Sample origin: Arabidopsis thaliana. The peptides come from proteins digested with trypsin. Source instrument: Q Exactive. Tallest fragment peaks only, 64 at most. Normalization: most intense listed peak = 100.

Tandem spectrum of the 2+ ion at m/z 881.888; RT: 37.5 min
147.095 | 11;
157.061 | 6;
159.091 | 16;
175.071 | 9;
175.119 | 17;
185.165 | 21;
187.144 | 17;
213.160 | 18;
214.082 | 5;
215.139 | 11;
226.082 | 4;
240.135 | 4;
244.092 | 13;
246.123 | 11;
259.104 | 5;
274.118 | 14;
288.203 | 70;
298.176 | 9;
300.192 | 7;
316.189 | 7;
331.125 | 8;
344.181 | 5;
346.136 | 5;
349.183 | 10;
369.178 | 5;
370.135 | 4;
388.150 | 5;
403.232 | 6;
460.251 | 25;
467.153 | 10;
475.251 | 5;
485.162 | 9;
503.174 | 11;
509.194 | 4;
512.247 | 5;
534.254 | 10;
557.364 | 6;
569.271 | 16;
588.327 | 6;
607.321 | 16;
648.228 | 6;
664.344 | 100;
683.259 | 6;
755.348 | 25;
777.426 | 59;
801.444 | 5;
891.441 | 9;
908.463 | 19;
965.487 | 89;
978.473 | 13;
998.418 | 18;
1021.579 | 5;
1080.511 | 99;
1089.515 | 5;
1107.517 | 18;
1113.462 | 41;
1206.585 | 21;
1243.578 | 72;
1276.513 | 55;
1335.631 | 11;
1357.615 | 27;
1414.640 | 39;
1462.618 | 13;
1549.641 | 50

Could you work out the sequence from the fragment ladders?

A neutral mass of 1761.761 Da follows from the precursor at m/z 881.888 with charge 2+.

We read the y series from the C-terminus, starting from water plus a proton (19.018):
y1 175.119: +156.101 = R
y2 288.203: +113.084 = L/I
y3 403.232: +115.029 = D
y4 460.251: +57.019 = G
y5 607.321: +147.070 = F
y6 664.344: +57.023 = G
y7 777.426: +113.082 = L/I
y8 908.463: +131.037 = M
y9 965.487: +57.024 = G
y10 1080.511: +115.024 = D
y11 1243.578: +163.067 = Y
y12 1357.615: +114.037 = N
y13 1414.640: +57.025 = G
Subtract the last y ion from the whole peptide (MH+): 348.13 = a gap, left open

For the b series, read from the N-terminus and start from a proton (1.007):
b2 175.071: +174.064 = a gap that may be A + C, or S + S (this step gives no order)
b 683.259: +508.188 = a gap, left open

Joining the ladders at b 175.071 and y 1414.640: 174.07 = a gap that may be A + C, or S + S (this step gives no order)

The steps fix [174.064][174.07]GNYDGMLGFGDLR, where a mass stands for residues that they leave open. Read L as L or I.

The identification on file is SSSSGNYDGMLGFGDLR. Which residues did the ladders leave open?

SS accounts for the 174.064 gap (calc. 174.064).
SS accounts for the 174.07 gap (calc. 174.064).
Calculated mass 1761.763 Da; observed 1761.761 Da.

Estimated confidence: very strong
What each peak is: 175.119: y1, 288.203: y2, 403.232: y3, 460.251: y4, 607.321: y5, 664.344: y6, 777.426: y7, 908.463: y8, 965.487: y9, 1080.511: y10, 1243.578: y11, 1357.615: y12, 1414.640: y13, 175.071: b2, 683.259: b7, 891.441: y8-NH3, 157.061: b2-H2O, 244.092: b3-H2O, 331.125: b4-H2O, 388.150: b5-H2O, 503.174: b6-NH3, 259.104: int. SGN, 346.136: int. SSGN
Looks chimeric with: LVSWYDNEWGYSSR [z=2] - 213.160: b2, 300.192: b3, 349.183: y3, 512.247: y4, 569.271: y5, 755.348: y6, 1113.462: y9, 1549.641: y12